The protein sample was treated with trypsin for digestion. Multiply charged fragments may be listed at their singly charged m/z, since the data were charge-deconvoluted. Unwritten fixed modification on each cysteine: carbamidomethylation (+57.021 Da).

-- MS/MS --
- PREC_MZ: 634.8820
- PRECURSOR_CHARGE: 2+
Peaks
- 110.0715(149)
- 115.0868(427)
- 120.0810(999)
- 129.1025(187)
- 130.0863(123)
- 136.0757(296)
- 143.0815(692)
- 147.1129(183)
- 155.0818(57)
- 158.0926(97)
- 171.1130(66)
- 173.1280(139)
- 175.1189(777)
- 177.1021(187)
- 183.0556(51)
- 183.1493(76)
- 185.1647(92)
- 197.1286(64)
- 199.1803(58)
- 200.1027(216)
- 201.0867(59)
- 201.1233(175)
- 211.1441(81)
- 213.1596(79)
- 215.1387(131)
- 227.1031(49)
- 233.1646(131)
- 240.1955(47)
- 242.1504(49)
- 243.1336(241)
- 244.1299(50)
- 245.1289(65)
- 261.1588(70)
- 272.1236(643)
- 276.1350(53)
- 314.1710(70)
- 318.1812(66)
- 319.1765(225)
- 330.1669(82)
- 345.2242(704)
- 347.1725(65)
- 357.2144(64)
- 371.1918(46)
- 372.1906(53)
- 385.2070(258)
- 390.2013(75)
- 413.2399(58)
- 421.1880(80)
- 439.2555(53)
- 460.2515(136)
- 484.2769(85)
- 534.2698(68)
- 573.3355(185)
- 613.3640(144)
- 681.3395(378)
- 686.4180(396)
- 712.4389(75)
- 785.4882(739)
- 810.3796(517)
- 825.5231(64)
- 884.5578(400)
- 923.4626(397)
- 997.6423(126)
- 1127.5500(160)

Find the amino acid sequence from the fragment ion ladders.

Converting the precursor at m/z 634.8820 (2+) to neutral mass gives 1267.749 Da.

The y-ion series, read from the C-terminus, with a start of 19.018 (water plus a proton):
y1 175.1189: +156.1011 = R
y3 345.2242: +170.1053 = a gap, perhaps A + V, or G + L/I
y4 460.2515: +115.0273 = D
y5 573.3355: +113.0840 = L/I
y6 686.4180: +113.0825 = L/I
y7 785.4882: +99.0702 = V
y8 884.5578: +99.0696 = V
y9 997.6423: +113.0845 = L/I
Difference between MH+ and the last y ion: 271.11 = a gap, perhaps D + R

b series, read from the N-terminus, starting from a proton (1.007):
b2 143.0815: +142.0742 = a mass that would fit A + A
b3 272.1236: +129.0421 = E
b4 385.2070: +113.0834 = L/I
b5 484.2769: +99.0699 = V

Together the steps give <gap 142.0742>ELVVLLD<gap 170.1053>R, with each open stretch written as its mass. Mass does not tell L from I, so L stands for either.

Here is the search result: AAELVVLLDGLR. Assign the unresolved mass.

The gap of 142.0742 is AA, calculated 142.074.
The gap of 170.1053 is GL, calculated 170.106.
Its calculated mass is 1267.750 Da, and the precursor gives 1267.749.

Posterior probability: 99%
Peak assignments: a2 (115.0868), b2 (143.0815), y1-NH3 (158.0926), int. GL (171.1130), y1 (175.1189), int. LV-CO (185.1647), int. AE (201.0867), int. LV (213.1596), int. EL-CO (215.1387), int. EL (243.1336), a3 (244.1299), b3 (272.1236), int. AEL (314.1710), y3 (345.2242), a4 (357.2144), b4 (385.2070), int. AELV (413.2399), y4 (460.2515), b5 (484.2769), y5 (573.3355), y6 (686.4180), y7 (785.4882), y8 (884.5578), y9 (997.6423)